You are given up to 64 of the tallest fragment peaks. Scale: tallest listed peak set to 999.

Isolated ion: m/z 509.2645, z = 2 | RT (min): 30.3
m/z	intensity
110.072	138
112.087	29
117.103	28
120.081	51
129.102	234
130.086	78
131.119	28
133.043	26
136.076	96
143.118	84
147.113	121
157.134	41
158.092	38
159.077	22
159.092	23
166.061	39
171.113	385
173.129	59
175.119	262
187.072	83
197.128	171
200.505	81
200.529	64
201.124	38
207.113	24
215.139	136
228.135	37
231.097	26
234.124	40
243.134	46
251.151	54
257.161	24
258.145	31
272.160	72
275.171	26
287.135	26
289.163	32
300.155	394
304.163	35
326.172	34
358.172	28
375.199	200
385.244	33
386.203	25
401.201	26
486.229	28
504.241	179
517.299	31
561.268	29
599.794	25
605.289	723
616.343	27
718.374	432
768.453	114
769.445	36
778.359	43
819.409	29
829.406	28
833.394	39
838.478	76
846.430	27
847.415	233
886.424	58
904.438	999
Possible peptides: {"IGEITEAER": 0.99}
Calculated mass: 1016.5138 Da
Precursor error: +0.6 ppm
Intensity explained: 71%
Protein match: Uncharacterized protein (GEV33_013068, A0A8J6H8E9)
Protein positions: 3100-3108
Organism: Tenebrio molitor
Neutral mass: 1016.514 Da
Order not shown by the fragments: none
Annotated peaks: y8 at 904.438 | y5 at 605.289 | y6 at 718.374 | b3 at 300.155 | b2 at 171.113 | y1 at 175.119 | y7 at 847.415 | y3 at 375.199 | y4 at 504.241 | int(IT-H2O) at 197.128 | int(IT) at 215.139 | a2 at 143.118 | int(GE) at 187.072 | a3 at 272.160 | y8-H2O at 886.424 | int(EI) at 243.134 | y1-NH3 at 158.092 | y2 at 304.163 | immonium R-NH3 at 112.087 | y7-H2O at 829.406 | y3-NH3 at 358.172 | y4-H2O at 486.229 | y2-NH3 at 287.135 | int(TE) at 231.097 | int(GEIT) at 401.201 | int(GE-CO) at 159.077

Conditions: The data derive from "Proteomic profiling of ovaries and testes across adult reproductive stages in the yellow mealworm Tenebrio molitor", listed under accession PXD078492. Taxonomy: Tenebrio molitor. Sample details: material: ovary; time: 1 days post-eclosion. Protease used: trypsin. Run on Q Exactive HF, fragmented with HCD.